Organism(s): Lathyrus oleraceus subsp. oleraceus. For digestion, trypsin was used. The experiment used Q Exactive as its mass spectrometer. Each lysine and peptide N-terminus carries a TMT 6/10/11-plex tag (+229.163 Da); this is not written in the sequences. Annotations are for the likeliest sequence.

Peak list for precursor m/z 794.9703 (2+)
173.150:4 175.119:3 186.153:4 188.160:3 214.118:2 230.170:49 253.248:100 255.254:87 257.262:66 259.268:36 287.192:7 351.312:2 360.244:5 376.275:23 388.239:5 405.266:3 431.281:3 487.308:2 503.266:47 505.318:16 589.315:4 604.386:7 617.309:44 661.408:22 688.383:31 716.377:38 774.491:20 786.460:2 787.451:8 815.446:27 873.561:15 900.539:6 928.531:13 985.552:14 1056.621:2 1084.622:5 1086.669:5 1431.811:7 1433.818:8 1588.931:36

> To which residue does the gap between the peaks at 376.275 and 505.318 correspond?
The residue matching the gap of 129.043 is glutamate (E), residue mass 129.043.

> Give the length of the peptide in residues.
Its length is 11 residues.

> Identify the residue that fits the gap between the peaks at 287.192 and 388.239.
The difference is 101.047, which corresponds to threonine (T), residue mass 101.048.

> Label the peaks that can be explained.
int(NV) 214.118
cleaved tag 230.170
b1+ 287.192
a2+ 360.244
y1+ 376.275
b2+ 388.239
y2-H2O+ 487.308
b3+ 503.266
y2+ 505.318
a4+ 589.315
y3+ 604.386
b4+ 617.309
y4+ 661.408
a5+ 688.383
b5+ 716.377
y5+ 774.491
prec-NH3++ 786.460
a6+ 787.451
b6+ 815.446
y6+ 873.561
a7+ 900.539
b7+ 928.531
b8+ 985.552
a9+ 1056.621
b9+ 1084.622
y8+ 1086.669
prec+ 1588.931

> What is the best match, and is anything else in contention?
GTDNVVLGVEK
Probability correct: 0.99
Next best: n/a

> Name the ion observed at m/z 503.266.
m/z 503.266 is labelled b3+, which refers to the first 3 residues (GTD), charge 1+.

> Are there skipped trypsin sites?
Zero.

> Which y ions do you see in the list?
y1, y2, y3, y4, y5, y6 and y8.

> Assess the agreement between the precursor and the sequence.
The computed m/z is 794.9692; the error is therefore +1.4 ppm.